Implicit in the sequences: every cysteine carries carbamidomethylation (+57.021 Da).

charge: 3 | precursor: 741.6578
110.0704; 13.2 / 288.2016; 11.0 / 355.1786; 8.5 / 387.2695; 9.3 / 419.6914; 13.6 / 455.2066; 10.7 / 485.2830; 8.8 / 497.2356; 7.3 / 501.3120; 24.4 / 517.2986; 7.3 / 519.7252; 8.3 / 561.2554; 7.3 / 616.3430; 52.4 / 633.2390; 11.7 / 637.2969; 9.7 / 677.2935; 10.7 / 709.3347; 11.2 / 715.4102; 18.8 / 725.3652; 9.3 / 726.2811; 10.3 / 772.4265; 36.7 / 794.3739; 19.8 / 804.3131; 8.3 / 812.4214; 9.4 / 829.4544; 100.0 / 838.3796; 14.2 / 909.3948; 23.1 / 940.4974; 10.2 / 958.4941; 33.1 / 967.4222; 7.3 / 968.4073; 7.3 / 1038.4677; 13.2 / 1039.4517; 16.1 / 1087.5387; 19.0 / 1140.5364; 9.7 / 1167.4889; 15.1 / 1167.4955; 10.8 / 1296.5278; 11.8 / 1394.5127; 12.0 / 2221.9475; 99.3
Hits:
1. APLRDGDS[Phospho]DEEEGGVDNVLR 0.99
Modified residues: phosphorylation on S8 | Calculated monoisotopic mass: 2221.9488 Da | Explained intensity: 63% | Bonds covered: 10 of 19 | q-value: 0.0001 | Observed mass: 2221.952 Da | Stretches of unproven order: A1-D7, S8-E10, L19-R20
What each peak is:
ion	m/z
y2	288.20
y3	387.27
y4	501.31
y5	616.34
y6	715.41
y7	772.43
y8	829.45
y9	958.49
y10	1087.54
b7	725.37
b11^2+	633.24
b12	1394.51
b13^2+	726.28
b15^2+	804.31
y8-17	812.42
y9-18	940.50
b8-98	794.37
b9-98	909.39
b9-98^2+	455.21
b10-98^2+	519.73
b11-98	1167.49
b12-98	1296.53

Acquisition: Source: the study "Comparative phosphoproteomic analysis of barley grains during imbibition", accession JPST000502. Recorded for this sample: organism: Hordeum vulgare; strain: Golden Promise; material: embryo; extract: phosphopeptide enrichment (HAMMOC, titania). The digest was prepared with trypsin. Data acquired on TripleTOF 5600.